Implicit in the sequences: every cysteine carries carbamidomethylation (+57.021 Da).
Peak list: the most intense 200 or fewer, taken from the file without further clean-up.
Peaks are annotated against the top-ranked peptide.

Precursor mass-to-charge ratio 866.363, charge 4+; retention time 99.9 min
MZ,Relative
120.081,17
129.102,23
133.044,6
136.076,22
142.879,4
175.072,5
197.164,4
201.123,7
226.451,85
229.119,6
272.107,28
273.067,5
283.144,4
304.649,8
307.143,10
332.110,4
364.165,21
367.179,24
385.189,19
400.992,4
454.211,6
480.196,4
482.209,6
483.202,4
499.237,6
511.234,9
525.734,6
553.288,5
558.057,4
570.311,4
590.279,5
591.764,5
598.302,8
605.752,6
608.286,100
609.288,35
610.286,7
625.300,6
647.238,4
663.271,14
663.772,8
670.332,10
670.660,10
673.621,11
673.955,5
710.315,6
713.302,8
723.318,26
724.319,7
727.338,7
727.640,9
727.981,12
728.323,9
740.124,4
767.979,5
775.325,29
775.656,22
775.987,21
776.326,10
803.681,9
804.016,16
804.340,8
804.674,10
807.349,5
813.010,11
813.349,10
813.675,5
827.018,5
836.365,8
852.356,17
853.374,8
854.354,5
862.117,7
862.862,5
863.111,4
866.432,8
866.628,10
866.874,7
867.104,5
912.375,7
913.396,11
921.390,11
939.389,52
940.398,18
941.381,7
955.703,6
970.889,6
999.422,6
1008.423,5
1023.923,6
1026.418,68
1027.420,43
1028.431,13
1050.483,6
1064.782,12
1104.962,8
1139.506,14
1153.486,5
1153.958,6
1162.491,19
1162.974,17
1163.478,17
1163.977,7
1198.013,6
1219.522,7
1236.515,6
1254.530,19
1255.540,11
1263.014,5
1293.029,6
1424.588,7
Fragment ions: 608.286 b6+ | 609.288 b6+ M+1 | 1254.530 b11+ | 120.081 imm(F) | 1255.540 b11+ M+1 | 1104.962 y18++ | 304.649 b6++ | 853.374 y14++ | 610.286 b6+ M+2 | 862.117 parent-NH3++++ | 133.044 imm(C(cam)) | 1236.515 b11-H2O+ | 590.279 b6-H2O+
Proposed peptide: HNPSTAEEQEMM(+15.99)ENLFDSLCSCLM(+15.99)LSSNR - uncertain; HNPSTAEEQEM(+15.99)MENLFDSLCSCLM(+15.99)LSSNR - outside chance; HNPSTAEEQEM(+15.99)M(+15.99)ENLFDSLCSCLMLSSNR - outside chance

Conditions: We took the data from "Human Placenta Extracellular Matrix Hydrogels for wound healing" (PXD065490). The specimen is from Homo sapiens. The sample: material: decellularized placental extracellular matrix. Proteolysis was carried out with trypsin. Analysis was carried out on Orbitrap Exploris 480.